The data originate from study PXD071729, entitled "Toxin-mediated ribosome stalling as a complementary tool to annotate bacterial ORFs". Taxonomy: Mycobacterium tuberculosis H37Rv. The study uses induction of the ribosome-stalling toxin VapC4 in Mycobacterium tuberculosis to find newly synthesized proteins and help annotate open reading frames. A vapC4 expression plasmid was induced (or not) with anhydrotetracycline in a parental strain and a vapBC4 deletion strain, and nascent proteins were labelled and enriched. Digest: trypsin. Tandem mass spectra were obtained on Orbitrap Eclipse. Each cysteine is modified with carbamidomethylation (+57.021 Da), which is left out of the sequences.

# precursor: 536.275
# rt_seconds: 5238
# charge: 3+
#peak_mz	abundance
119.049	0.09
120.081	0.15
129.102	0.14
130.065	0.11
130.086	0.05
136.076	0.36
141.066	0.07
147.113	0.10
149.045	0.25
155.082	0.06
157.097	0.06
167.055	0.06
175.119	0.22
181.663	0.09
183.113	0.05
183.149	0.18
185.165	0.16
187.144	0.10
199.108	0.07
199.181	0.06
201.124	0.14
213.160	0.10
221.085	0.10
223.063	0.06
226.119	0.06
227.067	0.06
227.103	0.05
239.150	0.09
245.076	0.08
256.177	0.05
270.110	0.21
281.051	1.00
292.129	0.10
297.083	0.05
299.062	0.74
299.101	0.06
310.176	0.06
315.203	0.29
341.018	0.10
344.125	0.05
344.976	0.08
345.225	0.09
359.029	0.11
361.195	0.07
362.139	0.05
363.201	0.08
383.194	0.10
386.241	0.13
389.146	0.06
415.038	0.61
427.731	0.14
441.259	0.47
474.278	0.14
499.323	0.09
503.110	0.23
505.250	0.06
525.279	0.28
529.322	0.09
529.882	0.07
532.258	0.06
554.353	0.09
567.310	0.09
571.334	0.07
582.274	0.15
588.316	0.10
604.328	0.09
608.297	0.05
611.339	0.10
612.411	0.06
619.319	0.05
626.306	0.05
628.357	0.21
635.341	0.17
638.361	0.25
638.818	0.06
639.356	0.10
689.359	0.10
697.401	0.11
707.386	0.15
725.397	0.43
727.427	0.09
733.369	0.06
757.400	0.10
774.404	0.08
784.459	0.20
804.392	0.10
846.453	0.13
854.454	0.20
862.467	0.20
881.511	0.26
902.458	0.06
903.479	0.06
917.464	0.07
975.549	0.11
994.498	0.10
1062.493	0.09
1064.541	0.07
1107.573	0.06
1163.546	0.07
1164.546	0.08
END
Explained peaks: 175.119 [y_1 +R], 345.225 [y_3 +GL], 588.316 [y_5 +NE], 689.359 [y_6 +T], 804.392 [y_7 +D], 917.464 [y_8 +L], 1064.541 [y_9 +F], 120.081 [imm(F)]
Proposed peptide: ADLDKFLDTNEGLR (90%)
Modifications: none
Formula: C69H111N19O25
Calculated mass: 1605.7999 Da
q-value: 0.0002
Observed mass: 1605.803 Da
Further peaks fit a co-eluting peptide: VRPGDLSPGDLLAPAK (3+, m/z 535.97): 147.113 [y_1], 256.177 [b_2], 315.203 [y_3], 386.241 [y_4], 499.323 [y_5], 525.279 [b_5], 612.411 [y_6], 638.361 [b_6], 725.397 [b_7], 784.459 [y_8], 881.511 [y_9], 994.498 [b_10]